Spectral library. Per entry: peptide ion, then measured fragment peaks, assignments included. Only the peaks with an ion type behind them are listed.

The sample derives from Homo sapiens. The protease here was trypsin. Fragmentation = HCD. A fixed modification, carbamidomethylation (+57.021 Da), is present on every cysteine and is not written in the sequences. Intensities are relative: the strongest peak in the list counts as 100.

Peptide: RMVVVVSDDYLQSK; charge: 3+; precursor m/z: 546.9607
(129.10,18) (y1-H2O)
(136.08,24) (imm. Y)
(234.15,16) (y2)
(318.10,12) (SDD internal)
(330.19,12) (MVV internal)
(345.18,11) (y3-NH3)
(362.21,9) (y3)
(387.22,12) (b3)
(458.30,17) (a4)
(475.29,20) (y4)
(486.29,67) (b4)
(557.37,48) (a5)
(585.36,100) (b5)
(638.36,12) (y5)
(656.44,16) (a6)
(684.43,20) (b6)
(753.39,10) (y6)
(868.41,11) (y7)
(955.45,15) (y8)
Confidence: 99%

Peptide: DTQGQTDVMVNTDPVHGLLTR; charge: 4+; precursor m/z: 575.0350
(175.12,23) (y1)
(189.09,22) (a2)
(199.07,23) (b2-H2O)
(203.12,38) (VM-CO internal)
(216.10,29) (NT internal)
(217.08,25) (b2)
(231.12,25) (VM internal)
(348.71,26) (y6(2+))
(446.77,59) (y8(2+))
(504.29,27) (y9(2+))
(530.22,22) (b5)
(554.81,26) (y10(2+))
(559.36,68) (y5)
(602.83,26) (y11-H2O(2+))
(603.32,53) (y11-NH3(2+))
(611.83,100) (y11(2+))
(652.86,19) (y12-NH3(2+))
(661.37,59) (y12(2+))
(696.42,50) (y6)
(726.89,27) (y13(2+))
(746.29,29) (b7)
(827.35,28) (b8-H2O)
(845.36,46) (b8)
(892.54,87) (y8)
(976.41,19) (b9)
Confidence: 99%

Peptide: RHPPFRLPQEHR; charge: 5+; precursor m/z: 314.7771
(102.06,12) (imm. E)
(110.07,75) (imm. H)
(112.09,33) (imm. R-NH3)
(139.07,35) (b2-NH3(2+))
(147.59,100) (b2(2+))
(156.59,11) (y2(2+))
(157.11,15) (y1-H2O)
(175.12,70) (y1)
(266.17,30) (a2)
(277.14,18) (b2-NH3)
(294.17,62) (b2)
(312.18,58) (y2)
(393.88,57) (y9(3+))
(396.23,10) (b6(2+))
(401.23,13) (PFR internal)
(441.22,17) (y3)
(468.26,11) (y7(2+))
(533.28,31) (y8-NH3(2+))
(541.80,72) (y8(2+))
(552.25,11) (y4-NH3)
(581.81,15) (y9-NH3(2+))
(590.32,88) (y9(2+))
(666.33,17) (y5)
Confidence: 99%